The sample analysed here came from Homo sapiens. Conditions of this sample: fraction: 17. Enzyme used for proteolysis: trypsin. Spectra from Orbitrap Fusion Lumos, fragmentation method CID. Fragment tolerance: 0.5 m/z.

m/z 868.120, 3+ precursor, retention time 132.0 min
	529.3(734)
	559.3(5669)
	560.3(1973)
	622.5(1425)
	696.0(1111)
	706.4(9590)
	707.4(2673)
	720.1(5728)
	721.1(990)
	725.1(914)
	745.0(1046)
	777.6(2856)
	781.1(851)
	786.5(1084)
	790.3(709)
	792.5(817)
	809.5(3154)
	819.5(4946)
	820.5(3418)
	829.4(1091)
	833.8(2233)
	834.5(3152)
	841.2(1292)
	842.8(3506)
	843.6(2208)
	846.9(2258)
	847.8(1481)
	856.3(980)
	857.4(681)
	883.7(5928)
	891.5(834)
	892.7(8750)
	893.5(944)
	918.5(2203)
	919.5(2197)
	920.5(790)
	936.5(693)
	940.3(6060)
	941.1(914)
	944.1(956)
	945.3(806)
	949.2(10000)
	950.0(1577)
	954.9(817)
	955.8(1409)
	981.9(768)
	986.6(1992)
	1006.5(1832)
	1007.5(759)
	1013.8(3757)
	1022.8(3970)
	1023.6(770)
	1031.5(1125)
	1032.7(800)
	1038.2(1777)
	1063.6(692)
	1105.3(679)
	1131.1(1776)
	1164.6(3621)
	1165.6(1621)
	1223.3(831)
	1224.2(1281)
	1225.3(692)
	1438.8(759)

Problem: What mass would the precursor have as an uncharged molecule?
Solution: M = (m/z − 1.00728) × 3 = 2601.338 Da.

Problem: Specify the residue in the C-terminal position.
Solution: The residue is arginine (R).

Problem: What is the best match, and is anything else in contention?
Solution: (tmt)-LQSYVDAGTPM(ox)YLVIFPEGTR
Match confidence: 0.99
Alternative assignments: n/a

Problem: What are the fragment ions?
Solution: {"y5": 559.3, "y6": 706.4, "y7": 819.5, "y8": 918.5, "y9": 1031.5, "y12": 1438.8, "y12²⁺": 720.1, "y15²⁺": 834.5, "b7": 1006.5, "b8": 1063.6, "b9": 1164.6, "b12²⁺": 786.5, "b13²⁺": 842.8, "b14²⁺": 892.7, "b15²⁺": 949.2, "b10-H2O²⁺": 622.5, "b11-H2O²⁺": 696.0, "b12-H2O²⁺": 777.6, "b15-H2O²⁺": 940.3, "b16-H2O²⁺": 1013.8, "a5": 792.5, "b16²⁺ or y18²⁺": 1022.8, "y5+i": 560.3, "y6+i": 707.4, "b7+i": 1007.5, "y9+i": 1032.7, "b9+i": 1165.6}